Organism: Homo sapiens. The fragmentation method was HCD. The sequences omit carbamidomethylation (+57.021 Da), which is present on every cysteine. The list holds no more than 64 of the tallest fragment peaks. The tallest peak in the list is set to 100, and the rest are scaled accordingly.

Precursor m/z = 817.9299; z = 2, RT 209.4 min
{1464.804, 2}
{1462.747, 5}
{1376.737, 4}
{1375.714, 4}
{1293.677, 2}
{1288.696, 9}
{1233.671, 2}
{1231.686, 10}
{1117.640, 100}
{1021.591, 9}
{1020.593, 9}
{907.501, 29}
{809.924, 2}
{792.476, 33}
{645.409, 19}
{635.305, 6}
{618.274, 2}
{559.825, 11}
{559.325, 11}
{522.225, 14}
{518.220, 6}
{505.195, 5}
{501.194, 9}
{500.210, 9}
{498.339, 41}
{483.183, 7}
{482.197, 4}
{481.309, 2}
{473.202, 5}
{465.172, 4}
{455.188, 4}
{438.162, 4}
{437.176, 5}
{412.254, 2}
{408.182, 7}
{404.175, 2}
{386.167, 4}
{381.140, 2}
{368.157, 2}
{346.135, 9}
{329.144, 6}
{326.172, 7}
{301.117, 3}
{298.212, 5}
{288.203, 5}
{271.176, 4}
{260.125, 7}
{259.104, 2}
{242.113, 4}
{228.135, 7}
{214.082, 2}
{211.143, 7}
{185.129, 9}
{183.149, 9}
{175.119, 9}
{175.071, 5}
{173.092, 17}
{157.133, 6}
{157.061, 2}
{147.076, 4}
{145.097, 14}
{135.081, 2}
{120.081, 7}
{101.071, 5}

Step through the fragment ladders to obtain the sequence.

For the precursor at m/z 817.9299 in charge state 2+, the neutral mass is 1633.845 Da.

Here is the y series, read from the C-terminus and starting from water plus a proton (19.018):
y1 175.119: +156.101 = R
y2 288.203: +113.084 = L/I
y4 498.339: +210.136 = a gap, perhaps L/I + P
y5 645.409: +147.070 = F
y6 792.476: +147.067 = F
y7 907.501: +115.025 = D
y8 1020.593: +113.092 = L/I
y9 1117.640: +97.047 = P
y10 1231.686: +114.046 = N
y11 1288.696: +57.010 = G
y13 1462.747: +174.051 = perhaps S + S
Last y ion to MH+: 172.11 = an unread stretch

b ladder, read from the N-terminal end, beginning with a proton (1.007):
b2 173.092: +172.085 = a gap, perhaps A + T
b3 260.125: +87.033 = S
b5 404.175: +144.050 = a gap, perhaps G + S
b6 518.220: +114.045 = N

Between the cleavages of b 260.125 and y 1288.696, by the precursor mass: 87.04 = S

Reading, N- to C-terminus: {172.085}SSGNPLDFF{210.136}LR (unresolved stretches are given as masses). I and L are not distinguished.

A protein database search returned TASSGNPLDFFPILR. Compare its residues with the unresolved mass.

Gap 172.085 -> TA (172.085)
Gap 210.136 -> PI (210.137)
Whole peptide: calculated 1633.846 Da, measured 1633.845.

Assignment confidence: secure
Assignments: 1117.640 = y9, 498.339 = y4, 792.476 = y6, 907.501 = y7, 645.409 = y5, 173.092 = b2, 145.097 = a2, 559.825 = y9(2+) isotope, 559.325 = y9(2+), 1231.686 = y10, 175.119 = y1, 1288.696 = y11, 346.135 = int(SSGN), 500.210 = b6-H2O, 1021.591 = y8 isotope, 183.149 = int(PL-CO), 1020.593 = y8, 501.194 = b6-NH3, 326.172 = int(PLD), 211.143 = int(PL), 120.081 = F immonium, 260.125 = b3, 518.220 = b6, 329.144 = b4-H2O, 1462.747 = y13, 175.071 = int(SS), 288.203 = y2, 386.167 = b5-H2O, 242.113 = b3-H2O, 147.076 = int(SS-CO), 271.176 = y2-NH3, 481.309 = y4-NH3, 157.061 = int(SS-H2O), 259.104 = int(SGN), 404.175 = b5